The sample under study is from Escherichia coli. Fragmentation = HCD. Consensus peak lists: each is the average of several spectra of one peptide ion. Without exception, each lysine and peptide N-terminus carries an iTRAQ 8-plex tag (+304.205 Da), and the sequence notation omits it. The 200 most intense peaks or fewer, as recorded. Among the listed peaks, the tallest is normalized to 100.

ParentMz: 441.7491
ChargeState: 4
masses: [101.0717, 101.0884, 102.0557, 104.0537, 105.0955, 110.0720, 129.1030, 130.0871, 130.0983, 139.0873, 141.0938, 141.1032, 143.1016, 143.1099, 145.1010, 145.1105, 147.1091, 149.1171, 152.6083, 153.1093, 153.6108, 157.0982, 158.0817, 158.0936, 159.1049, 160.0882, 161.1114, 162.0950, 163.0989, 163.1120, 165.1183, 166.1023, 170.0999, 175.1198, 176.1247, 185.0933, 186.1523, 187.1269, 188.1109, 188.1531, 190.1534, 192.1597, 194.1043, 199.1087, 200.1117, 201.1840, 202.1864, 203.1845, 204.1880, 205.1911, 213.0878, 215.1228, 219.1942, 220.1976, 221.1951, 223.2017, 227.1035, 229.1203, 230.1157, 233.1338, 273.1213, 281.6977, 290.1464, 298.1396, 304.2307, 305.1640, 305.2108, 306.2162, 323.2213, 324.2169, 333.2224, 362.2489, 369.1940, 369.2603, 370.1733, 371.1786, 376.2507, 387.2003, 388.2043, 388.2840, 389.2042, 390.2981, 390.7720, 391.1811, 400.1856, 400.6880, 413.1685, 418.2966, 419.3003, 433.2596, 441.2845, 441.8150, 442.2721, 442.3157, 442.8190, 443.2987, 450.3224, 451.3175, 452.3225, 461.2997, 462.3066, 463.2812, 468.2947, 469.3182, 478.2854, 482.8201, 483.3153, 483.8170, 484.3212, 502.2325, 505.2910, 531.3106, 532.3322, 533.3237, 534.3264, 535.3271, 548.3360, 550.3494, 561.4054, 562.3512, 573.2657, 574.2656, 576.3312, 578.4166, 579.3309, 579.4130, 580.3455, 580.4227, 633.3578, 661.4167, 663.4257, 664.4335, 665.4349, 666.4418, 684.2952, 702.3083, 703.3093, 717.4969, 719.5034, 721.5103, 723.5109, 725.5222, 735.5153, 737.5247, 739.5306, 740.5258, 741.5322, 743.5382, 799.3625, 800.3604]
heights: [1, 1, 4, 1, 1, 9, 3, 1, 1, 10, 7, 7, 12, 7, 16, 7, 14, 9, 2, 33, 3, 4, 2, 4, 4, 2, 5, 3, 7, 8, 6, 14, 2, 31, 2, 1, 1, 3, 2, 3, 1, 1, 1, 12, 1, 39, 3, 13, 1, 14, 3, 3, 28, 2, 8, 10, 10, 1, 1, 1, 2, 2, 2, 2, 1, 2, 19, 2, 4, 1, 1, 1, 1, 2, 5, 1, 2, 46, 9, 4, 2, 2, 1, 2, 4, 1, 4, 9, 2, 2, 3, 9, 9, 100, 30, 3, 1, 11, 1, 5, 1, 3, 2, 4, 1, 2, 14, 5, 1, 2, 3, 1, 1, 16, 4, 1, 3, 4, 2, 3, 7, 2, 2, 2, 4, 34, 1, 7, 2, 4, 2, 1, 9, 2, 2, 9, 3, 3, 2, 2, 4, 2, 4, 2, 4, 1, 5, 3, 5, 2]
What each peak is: y1 (175.1198); y2 (290.1464); y3 (387.2003); y3++ (194.1043); y4 (502.2325); y5 (573.2657); y6 (702.3083); y7 (799.3625); y7++ (400.1856); b1 (418.2966); b2 (533.3237); b3++ (483.3153); y1-NH3 (158.0936); y2-NH3 (273.1213); y3-H2O (369.1940); y3-NH3 (370.1733); y6-H2O (684.2952); y7-H2O++ (391.1811); a1 (390.2981); int. PEA (298.1396); int. PEAD (413.1685); immonium E (102.0557); tag ion (305.2108); y1 M+1 (176.1247); tag ion M+1 (306.2162); y3-NH3 M+1 (371.1786); y3 M+1 (388.2043); y3 M+2 (389.2042); y7++ M+1 (400.6880); b1 M+1 (419.3003); b3++ M+1 (483.8170); b3++ M+2 (484.3212); b2 M+1 (534.3264); b2 M+2 (535.3271); y5 M+1 (574.2656); y6 M+1 (703.3093); y7 M+1 (800.3604)
Call: IDKPEADPDR, probability 0.99
Modifications: only the fixed ones | Molecular formula: C62[13C]14H126N20[15N]2O25 | Calculated monoisotopic mass: 1762.9675 Da | Explained intensity: 25% | Bond coverage: 9 of 9 | Protein: Translation initiation factor IF-2 (infB, P0A705) | Location: 500-509 | Order taken from the database: none